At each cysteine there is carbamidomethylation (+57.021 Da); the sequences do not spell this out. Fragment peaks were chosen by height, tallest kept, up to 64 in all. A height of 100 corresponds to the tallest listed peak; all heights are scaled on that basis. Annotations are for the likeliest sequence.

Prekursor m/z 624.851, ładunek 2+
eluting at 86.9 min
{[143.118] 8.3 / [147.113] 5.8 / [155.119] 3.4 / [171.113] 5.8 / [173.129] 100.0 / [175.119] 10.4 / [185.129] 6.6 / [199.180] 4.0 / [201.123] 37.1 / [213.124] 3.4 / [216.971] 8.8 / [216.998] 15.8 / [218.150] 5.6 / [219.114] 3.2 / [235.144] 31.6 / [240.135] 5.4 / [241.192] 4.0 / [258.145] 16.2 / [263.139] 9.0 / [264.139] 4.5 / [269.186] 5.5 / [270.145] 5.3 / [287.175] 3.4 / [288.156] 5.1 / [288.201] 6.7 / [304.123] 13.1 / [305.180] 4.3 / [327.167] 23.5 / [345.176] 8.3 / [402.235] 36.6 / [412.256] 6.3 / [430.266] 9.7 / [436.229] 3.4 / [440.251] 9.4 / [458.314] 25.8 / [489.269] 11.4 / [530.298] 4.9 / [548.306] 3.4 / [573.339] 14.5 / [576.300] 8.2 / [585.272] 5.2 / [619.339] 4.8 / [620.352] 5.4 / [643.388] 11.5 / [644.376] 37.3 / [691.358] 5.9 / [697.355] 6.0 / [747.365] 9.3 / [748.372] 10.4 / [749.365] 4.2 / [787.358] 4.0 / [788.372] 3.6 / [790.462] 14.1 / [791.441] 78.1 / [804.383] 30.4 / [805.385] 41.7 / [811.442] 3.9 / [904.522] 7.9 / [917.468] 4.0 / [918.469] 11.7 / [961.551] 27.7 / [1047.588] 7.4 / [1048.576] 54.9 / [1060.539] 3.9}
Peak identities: 143.118: GL-CO internal, 171.113: GL internal, 173.129: a2, 175.119: y1, 201.123: b2, 219.114: FA internal, 240.135: LSG-H2O internal, 258.145: LSG internal, 270.145: b3-H2O, 288.156: b3, 288.201: y2, 327.167: b4-H2O, 345.176: b4, 440.251: b5-H2O, 458.314: y4, 573.339: y5, 644.376: y6, 791.441: y7, 904.522: y8, 961.551: y9, 1048.576: y10
ID: SLSGLFAN[Deamidated]AVLR
Match confidence: 99%
Mods: deamidation on N8; Chemical formula: C56H93N15O17; Monoisotopic mass: 1247.6874 Da; Intensity explained: 55%; Bond coverage: 9 of 11; Residues the ladder does not order: S1-L2, A9-V10

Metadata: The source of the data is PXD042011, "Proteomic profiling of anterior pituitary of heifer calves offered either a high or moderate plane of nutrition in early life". Taxonomy: Bos taurus. The sample: material: anterior pituitary; treatment: high plane of nutrition; time: 21 weeks of age. Digested with trypsin. Setup: Q Exactive HF, HCD.